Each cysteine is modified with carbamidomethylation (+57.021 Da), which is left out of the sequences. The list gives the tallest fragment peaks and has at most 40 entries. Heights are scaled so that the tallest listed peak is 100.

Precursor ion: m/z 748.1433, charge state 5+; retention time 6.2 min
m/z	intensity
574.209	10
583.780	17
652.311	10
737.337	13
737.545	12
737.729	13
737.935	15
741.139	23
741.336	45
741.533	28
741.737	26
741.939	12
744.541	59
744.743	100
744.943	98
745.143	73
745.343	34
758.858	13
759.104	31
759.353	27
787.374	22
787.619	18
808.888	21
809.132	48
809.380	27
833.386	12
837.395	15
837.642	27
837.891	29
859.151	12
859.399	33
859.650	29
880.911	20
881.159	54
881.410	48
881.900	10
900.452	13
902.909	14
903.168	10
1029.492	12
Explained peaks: 900.45 y(9)+, 1029.49 y(10)+, 583.78 y(11)++, 652.31 y(12)++, 574.21 b(6)-H2O+, 744.54 p-H2O^5, 744.74 p-NH3^5, 744.94 p-NH3^5 isotope, 745.14 p-NH3^5 2nd isotope, 745.34 p-NH3^5 3rd isotope
Candidate: ESSSNSLSNSRHGAEERGHHHHHHEAADSSHGKK (60%); else another sequence or form (40%)

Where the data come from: Sample origin: Homo sapiens. Conditions of this sample: strain: U2OS; treatment: untreated; time: 0 h; extract: His10-SUMO-2 conjugate purification (denaturing). Enzyme used for proteolysis: trypsin. Fragmentation method: HCD.